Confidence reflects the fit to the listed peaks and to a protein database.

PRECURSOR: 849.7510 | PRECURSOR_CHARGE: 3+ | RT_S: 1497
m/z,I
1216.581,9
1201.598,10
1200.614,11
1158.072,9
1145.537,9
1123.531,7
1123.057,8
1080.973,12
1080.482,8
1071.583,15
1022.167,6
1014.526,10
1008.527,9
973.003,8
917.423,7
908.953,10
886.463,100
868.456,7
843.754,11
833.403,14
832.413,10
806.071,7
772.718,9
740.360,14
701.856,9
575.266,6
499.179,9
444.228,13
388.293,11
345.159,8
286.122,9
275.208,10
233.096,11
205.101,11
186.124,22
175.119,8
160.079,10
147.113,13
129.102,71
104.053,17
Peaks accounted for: y1 (147.11) | y2 (275.21) | y3 (388.29) | y8 (886.46) | y10 (1071.58) | y11 (1200.61) | y13^2 (701.86) | y16^2 (908.95) | y17^2 (973.00) | y18^2 (1008.53) | y21^2 (1158.07) | y22^3 (806.07) | b2 (233.10) | b8 (917.42) | b10 (1145.54) | b11 (1216.58) | b20^2 (1080.48) | y1-H2O (129.10) | y8-H2O (868.46) | b3-H2O (286.12) | a2 (205.10) | precursor-H2O^3 (843.75) | internal GK (186.12) | internal PGNDD (499.18) | imm M (104.05)
Matches: {"MTANNAKWLDAMEGKPGNDDLKK": "99%"}
Mods: none
Chemical formula: C108H175N31O36S2
Precursor error: +2.1 ppm
Matched intensity: 74%
Bond coverage: 14 of 22
Source protein: PA14 domain-containing protein (Amuc_1246, B2URI6)
Residues: 278-300
Residues whose order the peaks leave open: A3-N5, L9-D10, G14-K15, P16-D20

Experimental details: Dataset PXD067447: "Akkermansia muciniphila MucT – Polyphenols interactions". The sample was sourced from Akkermansia muciniphila ATCC BAA-835. Sample conditions: strain: MucT (ATCC BAA-835); material: cells; medium: basal medium; treatment: vehicle control; time: 12 h. Proteolysis was carried out with trypsin. Instrument: Orbitrap Exploris 480 (fragmentation by HCD).